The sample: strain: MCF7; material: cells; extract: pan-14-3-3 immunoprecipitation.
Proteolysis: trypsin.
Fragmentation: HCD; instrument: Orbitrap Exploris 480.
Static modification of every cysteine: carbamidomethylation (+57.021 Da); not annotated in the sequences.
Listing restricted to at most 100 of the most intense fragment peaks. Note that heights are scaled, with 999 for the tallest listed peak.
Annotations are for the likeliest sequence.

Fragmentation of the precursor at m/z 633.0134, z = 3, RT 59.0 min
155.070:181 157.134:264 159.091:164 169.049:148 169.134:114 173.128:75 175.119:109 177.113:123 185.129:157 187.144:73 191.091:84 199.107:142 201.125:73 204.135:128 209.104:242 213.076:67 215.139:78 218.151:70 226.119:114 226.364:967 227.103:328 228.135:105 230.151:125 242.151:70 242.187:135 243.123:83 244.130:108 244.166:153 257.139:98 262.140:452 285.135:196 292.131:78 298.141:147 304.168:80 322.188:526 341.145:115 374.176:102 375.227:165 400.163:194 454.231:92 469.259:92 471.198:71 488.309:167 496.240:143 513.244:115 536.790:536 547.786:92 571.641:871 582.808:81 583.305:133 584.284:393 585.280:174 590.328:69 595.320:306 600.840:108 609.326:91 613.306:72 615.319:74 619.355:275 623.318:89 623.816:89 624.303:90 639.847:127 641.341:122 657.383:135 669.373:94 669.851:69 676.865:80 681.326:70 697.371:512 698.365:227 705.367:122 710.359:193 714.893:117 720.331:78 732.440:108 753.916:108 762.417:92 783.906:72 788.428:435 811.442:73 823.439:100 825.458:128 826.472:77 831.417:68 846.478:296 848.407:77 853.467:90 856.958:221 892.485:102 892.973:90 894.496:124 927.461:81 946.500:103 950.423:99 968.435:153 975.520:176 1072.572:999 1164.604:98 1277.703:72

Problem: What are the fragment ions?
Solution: 262.140 (y2); 375.227 (y3); 488.309 (y4); 619.355 (y5); 732.440 (y6); 846.478 (y7); 975.520 (y8); 1072.572 (y9); 536.790 (y9++); 600.840 (y10++); 657.383 (y11++); 714.893 (y12++); 788.428 (y13++); 856.958 (y14++); 571.641 (y14+++); 892.485 (y15++); 595.320 (y15+++); 185.129 (b2); 322.188 (b3); 469.259 (b4); 584.284 (b5); 697.371 (b6); 825.458 (b7); 583.305 (b10++); 639.847 (b11++); 705.367 (b12++); 244.130 (y2-H2O); 157.134 (a2); 669.373 (a6); 199.107 (internal-PE-CO); 209.104 (internal-AH); 227.103 (internal-PE); 228.135 (internal-NI); 242.187 (internal-LK); 257.139 (internal-HF-CO); 285.135 (internal-HF); 341.145 (internal-PEN); 400.163 (internal-HFD); 454.231 (internal-PENI); 471.198 (internal-AHFD); 513.244 (internal-HFDL)

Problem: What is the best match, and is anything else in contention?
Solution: IAHFDLKPENIMLLDK
How sure: 0.99